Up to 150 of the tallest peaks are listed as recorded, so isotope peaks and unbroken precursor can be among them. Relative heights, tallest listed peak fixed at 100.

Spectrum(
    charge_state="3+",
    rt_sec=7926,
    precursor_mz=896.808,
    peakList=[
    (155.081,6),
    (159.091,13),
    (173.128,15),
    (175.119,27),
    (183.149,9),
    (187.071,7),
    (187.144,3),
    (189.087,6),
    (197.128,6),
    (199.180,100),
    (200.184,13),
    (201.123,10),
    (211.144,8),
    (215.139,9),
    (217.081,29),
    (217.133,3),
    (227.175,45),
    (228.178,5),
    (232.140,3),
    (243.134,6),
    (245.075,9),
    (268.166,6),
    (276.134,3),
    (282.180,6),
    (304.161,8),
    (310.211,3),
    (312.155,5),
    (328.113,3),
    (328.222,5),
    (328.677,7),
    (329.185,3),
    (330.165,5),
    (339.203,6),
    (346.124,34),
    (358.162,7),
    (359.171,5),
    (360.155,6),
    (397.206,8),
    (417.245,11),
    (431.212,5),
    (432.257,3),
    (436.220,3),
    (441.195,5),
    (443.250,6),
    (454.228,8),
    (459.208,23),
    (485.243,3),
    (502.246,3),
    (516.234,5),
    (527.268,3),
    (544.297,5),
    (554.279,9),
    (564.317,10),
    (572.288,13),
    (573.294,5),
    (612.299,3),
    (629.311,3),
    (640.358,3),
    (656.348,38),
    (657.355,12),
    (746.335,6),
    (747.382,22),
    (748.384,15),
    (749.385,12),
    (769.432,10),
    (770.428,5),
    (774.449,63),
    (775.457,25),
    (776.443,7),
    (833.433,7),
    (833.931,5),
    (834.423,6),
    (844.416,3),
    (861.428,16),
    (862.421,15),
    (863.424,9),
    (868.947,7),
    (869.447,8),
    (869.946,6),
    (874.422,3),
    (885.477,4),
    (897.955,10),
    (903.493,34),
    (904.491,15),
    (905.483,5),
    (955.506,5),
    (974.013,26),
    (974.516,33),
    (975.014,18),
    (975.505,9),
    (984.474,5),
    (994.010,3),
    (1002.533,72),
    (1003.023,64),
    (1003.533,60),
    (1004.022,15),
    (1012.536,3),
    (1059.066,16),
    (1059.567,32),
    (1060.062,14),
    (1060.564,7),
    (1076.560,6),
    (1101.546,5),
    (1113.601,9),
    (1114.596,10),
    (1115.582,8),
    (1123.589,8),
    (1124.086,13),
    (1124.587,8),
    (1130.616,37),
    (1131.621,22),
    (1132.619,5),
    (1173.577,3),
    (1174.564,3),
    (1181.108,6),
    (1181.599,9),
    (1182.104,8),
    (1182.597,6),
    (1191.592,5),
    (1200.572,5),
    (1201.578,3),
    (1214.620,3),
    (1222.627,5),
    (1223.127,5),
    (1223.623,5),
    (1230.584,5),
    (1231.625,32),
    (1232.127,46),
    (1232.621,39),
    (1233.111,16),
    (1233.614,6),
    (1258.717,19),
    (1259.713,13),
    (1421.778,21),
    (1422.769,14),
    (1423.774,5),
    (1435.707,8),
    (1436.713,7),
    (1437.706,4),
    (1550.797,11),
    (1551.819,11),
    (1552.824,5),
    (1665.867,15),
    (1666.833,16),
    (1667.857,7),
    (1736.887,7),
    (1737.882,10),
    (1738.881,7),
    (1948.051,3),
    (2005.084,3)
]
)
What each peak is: [(175.12, "y1 +R"), (304.16, "y2 +E"), (417.25, "y3 +I"), (564.32, "y4 +F"), (339.20, "y5^2+ +L"), (774.45, "y6 +P"), (903.49, "y7 +E"), (1130.62, "y9 +QV"), (1258.72, "y10 +K"), (1421.78, "y11 +Y"), (1665.87, "y13 +DE"), (833.43, "y13^2+"), (1736.89, "y14 +A"), (868.95, "y14^2+"), (974.01, "y16^2+ +PL"), (1002.53, "y17^2+ +G"), (1059.07, "y18^2+ +L"), (1123.59, "y19^2+ +E"), (1181.11, "y20^2+ +D"), (1231.63, "y21^2+ +T"), (227.18, "b2 +LI"), (328.22, "b3 +T"), (443.25, "b4 +D"), (572.29, "b5 +E"), (885.48, "y7-H2O"), (1113.60, "y9-NH3"), (994.01, "y17-NH3^2+"), (1114.60, "y19-H2O^2+"), (1222.63, "y21-H2O^2+"), (310.21, "b3-H2O"), (554.28, "b5-H2O"), (199.18, "a2"), (544.30, "a5"), (155.08, "int. GP"), (183.15, "int. PL-CO"), (187.07, "int. AD"), (187.14, "int. IT-CO"), (189.09, "int. TD-CO"), (197.13, "int. IT-H2O"), (211.14, "int. PL"), (215.14, "int. IT"), (217.08, "int. TD"), (243.13, "int. EL"), (245.08, "int. DE"), (268.17, "int. LGP"), (282.18, "int. PLA"), (312.16, "int. ITD-H2O"), (328.11, "int. TDE-H2O"), (330.17, "int. ITD"), (346.12, "int. TDE"), (358.16, "int. DEL"), (397.21, "int. ELGP"), (454.23, "int. QVEP"), (459.21, "int. ITDE"), (200.18, "a2 isotope"), (228.18, "b2 isotope"), (573.29, "b5 isotope"), (775.46, "y6 isotope"), (833.93, "y13^2+ isotope"), (869.45, "y14^2+ isotope"), (869.95, "y14^2+ 2nd isotope"), (904.49, "y7 isotope"), (974.52, "y16^2+ isotope"), (975.01, "y16^2+ 2nd isotope"), (1059.57, "y18^2+ isotope"), (1060.06, "y18^2+ 2nd isotope"), (1060.56, "y18^2+ 3rd isotope"), (1124.09, "y19^2+ isotope"), (1124.59, "y19^2+ 2nd isotope"), (1131.62, "y9 isotope"), (1132.62, "y9 2nd isotope"), (1223.13, "y21-H2O^2+ isotope"), (1223.62, "y21-H2O^2+ 2nd isotope"), (1232.13, "y21^2+ isotope"), (1232.62, "y21^2+ 2nd isotope"), (1259.71, "y10 isotope"), (1422.77, "y11 isotope"), (1423.77, "y11 2nd isotope"), (1737.88, "y14 isotope"), (1738.88, "y14 2nd isotope")]
Top hit: LITDELGPLADEYKQVEPLFIER (99%)
PTMs: none; Elemental formula: C123H194N28O39; Theoretical neutral mass: 2687.4058 Da; Explained intensity: 66%; Backbone bonds with an ion: 18 of 22; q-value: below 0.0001; Residues the ladder does not order: P8-L9, D11-E12, Q15-V16

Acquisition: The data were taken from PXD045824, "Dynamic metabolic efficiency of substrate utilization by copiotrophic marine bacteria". Species listed for the study: Alteromonas macleodii and Ruegeria pomeroyi DSS-3. Conditions of this sample: strain: DSS-3; material: cells; medium: acetate. Peptides were produced with trypsin as the protease. The instrument was Orbitrap Fusion.